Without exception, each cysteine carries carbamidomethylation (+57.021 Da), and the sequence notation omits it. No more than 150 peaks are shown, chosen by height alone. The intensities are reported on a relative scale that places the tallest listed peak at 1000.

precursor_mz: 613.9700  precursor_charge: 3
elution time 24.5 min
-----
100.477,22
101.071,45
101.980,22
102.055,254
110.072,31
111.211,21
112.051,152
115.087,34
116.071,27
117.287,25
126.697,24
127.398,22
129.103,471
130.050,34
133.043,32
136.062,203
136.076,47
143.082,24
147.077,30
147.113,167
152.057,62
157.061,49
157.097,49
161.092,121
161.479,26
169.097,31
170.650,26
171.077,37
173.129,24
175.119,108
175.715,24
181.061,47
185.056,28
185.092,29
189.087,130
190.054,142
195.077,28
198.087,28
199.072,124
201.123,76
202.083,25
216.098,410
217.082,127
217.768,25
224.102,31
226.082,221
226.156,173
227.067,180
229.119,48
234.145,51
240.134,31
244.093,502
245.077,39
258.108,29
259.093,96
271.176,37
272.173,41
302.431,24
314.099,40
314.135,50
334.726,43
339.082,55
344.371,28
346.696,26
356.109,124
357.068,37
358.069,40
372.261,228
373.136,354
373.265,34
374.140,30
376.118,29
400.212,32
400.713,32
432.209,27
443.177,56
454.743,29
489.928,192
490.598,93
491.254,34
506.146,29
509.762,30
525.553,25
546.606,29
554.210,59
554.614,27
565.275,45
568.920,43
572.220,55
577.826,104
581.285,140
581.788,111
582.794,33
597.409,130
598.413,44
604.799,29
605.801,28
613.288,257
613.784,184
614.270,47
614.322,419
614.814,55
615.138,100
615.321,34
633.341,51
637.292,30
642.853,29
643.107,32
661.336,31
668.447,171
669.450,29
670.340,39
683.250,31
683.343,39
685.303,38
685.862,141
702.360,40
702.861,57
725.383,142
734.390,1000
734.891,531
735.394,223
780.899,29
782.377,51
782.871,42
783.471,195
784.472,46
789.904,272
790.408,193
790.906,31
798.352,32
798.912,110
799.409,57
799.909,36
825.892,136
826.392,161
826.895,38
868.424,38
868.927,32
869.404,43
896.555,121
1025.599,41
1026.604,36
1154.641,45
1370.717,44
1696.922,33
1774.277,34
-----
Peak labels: immonium E (102.055) | y1-H2O (129.103) | y1 (147.113) | PS-CO internal (157.097) | AP internal (169.097) | PS internal (185.092) | SE-CO internal (189.087) | SE-H2O internal (199.072) | ID-CO internal (201.123) | a2 (216.098) | SE internal (217.082) | b2-H2O (226.082) | PK internal (226.156) | b2-NH3 (227.067) | ID internal (229.119) | b2 (244.093) | EE internal (259.093) | EPS internal (314.135) | y6²⁺ (334.726) | b3-NH3 (356.109) | y3 (372.261) | b3 (373.136) | y3 iso1 (373.265) | b3 iso1 (374.140) | EEPS internal (443.177) | y13³⁺ (489.928) | PSEEE internal (572.220) | y10²⁺ (577.826) | y5 (597.409) | y5 iso1 (598.413) | y11-H2O²⁺ (633.341) | y6 (668.447) | y6 iso1 (669.450) | PSEEEI internal (685.303) | y12²⁺ (685.862) | y13-H2O²⁺ (725.383) | y13²⁺ (734.390) | y13²⁺ iso1 (734.891) | y13²⁺ iso2 (735.394) | y7 (783.471) | y7 iso1 (784.472) | y14-H2O²⁺ (789.904) | y14-H2O²⁺ iso1 (790.408) | y14-H2O²⁺ iso2 (790.906) | y14²⁺ (798.912) | y14²⁺ iso1 (799.409) | y14²⁺ iso2 (799.909) | y8 (896.555) | y9 (1025.599) | y9 iso1 (1026.604) | y10 (1154.641) | y12 (1370.717)
ID: NEEPSEEEIDAPKPKK
Probability correct: 0.99
Modifications: none
Elemental formula: C78H126N20O31
Monoisotopic mass: 1838.8898 Da
Precursor error: -0.9 ppm
Matched intensity: 61%
Organism: Homo sapiens

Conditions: Species sampled: Homo sapiens. Conditions of this sample: strain: K562; material: nuclear fraction; extract: total protein; method: nanoLC-MS/MS Q Exactive Plus, data-dependent. The protein sample was treated with trypsin for digestion. Fragmentation used: HCD.